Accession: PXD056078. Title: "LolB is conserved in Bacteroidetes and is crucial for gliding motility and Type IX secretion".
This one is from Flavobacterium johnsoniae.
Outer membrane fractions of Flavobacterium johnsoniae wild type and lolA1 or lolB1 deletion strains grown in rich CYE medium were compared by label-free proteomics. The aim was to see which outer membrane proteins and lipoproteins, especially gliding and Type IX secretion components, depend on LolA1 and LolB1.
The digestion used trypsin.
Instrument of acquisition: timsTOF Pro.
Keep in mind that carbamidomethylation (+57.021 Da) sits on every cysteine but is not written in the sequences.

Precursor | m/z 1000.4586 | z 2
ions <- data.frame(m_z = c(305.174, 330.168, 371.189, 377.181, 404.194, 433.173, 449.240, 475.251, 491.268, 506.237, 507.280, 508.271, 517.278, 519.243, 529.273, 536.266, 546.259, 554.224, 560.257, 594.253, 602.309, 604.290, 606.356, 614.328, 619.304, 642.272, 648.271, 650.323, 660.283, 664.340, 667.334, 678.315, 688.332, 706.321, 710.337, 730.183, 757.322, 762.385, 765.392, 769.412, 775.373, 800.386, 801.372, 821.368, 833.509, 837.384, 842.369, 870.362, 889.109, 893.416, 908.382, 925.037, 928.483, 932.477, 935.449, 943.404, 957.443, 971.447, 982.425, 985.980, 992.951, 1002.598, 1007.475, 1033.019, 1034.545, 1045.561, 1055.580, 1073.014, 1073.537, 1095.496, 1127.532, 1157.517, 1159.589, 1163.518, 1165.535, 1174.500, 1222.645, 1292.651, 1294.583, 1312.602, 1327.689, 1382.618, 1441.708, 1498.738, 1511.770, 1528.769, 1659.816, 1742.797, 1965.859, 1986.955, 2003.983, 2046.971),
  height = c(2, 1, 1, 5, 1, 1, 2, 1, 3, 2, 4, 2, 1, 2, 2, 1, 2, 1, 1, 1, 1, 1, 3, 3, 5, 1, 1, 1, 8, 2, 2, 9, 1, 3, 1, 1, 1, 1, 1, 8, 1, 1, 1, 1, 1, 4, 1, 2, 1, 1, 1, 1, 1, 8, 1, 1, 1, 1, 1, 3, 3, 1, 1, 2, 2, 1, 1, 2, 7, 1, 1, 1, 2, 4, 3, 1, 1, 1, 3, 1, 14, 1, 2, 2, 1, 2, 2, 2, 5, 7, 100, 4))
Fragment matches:
404.194,y_3
517.278,y_4
614.328,y_5
1163.518,y_9
377.181,b_3
619.304,b_5
837.384,b_7
757.322,y_6-NH3
688.332,b_6-H2O
982.425,b_8-H2O
Sequence: TFQIESMYPECPICPK
Probability: 90%
Chemical formula: C88H134N20O27S3; Calculated mass: 1998.8889 Da; Precursor mass error: +6.8 ppm; Backbone bonds with an ion: 6 of 15; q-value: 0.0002; Neutral mass: 1998.903 Da; Residues the ladder does not order: T1-Q3, I4-E5, S6-M7, Y8-C11, C14-K16